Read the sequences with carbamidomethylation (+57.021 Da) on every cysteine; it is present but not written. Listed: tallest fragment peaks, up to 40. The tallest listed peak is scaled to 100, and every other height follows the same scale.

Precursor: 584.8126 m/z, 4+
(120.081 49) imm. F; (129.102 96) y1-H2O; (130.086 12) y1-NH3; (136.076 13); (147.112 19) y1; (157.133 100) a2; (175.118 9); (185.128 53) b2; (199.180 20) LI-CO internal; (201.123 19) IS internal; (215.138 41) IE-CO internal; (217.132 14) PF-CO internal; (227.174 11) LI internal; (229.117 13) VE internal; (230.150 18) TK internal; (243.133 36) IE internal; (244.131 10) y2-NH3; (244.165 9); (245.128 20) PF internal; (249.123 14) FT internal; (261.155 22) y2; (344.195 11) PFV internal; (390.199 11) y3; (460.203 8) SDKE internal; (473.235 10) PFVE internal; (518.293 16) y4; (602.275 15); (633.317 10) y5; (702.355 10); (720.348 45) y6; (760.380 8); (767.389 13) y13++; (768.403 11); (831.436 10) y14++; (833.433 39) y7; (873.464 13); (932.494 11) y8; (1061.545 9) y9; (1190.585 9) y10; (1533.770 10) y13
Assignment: ALIEFTKPFVEEVISDKENK
Match confidence: 99%
Molecular formula: C107H170N24O34
Theoretical neutral mass: 2335.2311 Da
Protein's organism: Mus musculus
Neutral mass: 2335.221 Da
Residues whose order the peaks leave open: A1-L2, I3-T6, P8-V10

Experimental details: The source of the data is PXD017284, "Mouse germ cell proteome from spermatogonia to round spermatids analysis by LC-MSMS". Sampled organism(s): Mus musculus. Conditions of this sample: material: male germ cells; fraction: fraction 3. Proteolysis: trypsin. Tandem mass spectra were obtained on Q Exactive HF by means of HCD fragmentation.